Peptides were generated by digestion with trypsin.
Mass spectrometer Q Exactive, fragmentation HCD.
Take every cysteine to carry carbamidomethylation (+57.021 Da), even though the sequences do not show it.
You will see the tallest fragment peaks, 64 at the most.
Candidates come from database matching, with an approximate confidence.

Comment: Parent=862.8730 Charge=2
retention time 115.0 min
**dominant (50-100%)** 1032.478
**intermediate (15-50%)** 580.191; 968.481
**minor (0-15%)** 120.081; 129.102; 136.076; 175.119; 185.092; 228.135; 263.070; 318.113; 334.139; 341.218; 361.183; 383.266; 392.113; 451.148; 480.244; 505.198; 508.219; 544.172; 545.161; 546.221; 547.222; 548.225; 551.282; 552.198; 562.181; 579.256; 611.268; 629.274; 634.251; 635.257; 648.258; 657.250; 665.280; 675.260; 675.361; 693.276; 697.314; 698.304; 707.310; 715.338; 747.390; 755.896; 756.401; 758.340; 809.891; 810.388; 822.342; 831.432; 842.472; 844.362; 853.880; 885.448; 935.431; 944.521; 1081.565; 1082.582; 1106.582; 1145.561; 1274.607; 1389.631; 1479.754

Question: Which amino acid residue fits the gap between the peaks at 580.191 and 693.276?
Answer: Gap 113.085: leucine or isoleucine (L/I), residue mass 113.084.

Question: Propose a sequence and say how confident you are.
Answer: STM(+15.99)DELPIDQAM(+15.99)ADR (confidence 90%)

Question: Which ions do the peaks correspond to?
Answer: 1032.478 is y9, 968.481 is y9-64, 580.191 is b5, 1145.561 is y10, 822.342 is y7, 562.181 is b5-18, 175.119 is y1, 392.113 is int. M(+15.99)DE, 505.198 is int. M(+15.99)DEL, 693.276 is b6, 263.070 is int. M(+15.99)D, 707.310 is y6, 1389.631 is y12, 451.148 is b4, 665.280 is a6, 675.260 is b6-18, 629.274 is b6-64, 1081.565 is y10-64, 508.219 is y4, 579.256 is y5, 361.183 is y3, 758.340 is y7-64, 1274.607 is y11, 318.113 is b3-18, 552.198 is a5, 935.431 is y8

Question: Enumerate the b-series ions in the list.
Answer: b4, b5 and b6.

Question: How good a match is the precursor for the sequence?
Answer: The theoretical value, m/z 862.8769, yields a relative error of -4.6 ppm.

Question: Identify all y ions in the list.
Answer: y1, y3, y4, y5, y6, y7, y8, y9, y10, y11 and y12.

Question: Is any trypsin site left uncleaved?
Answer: It has none.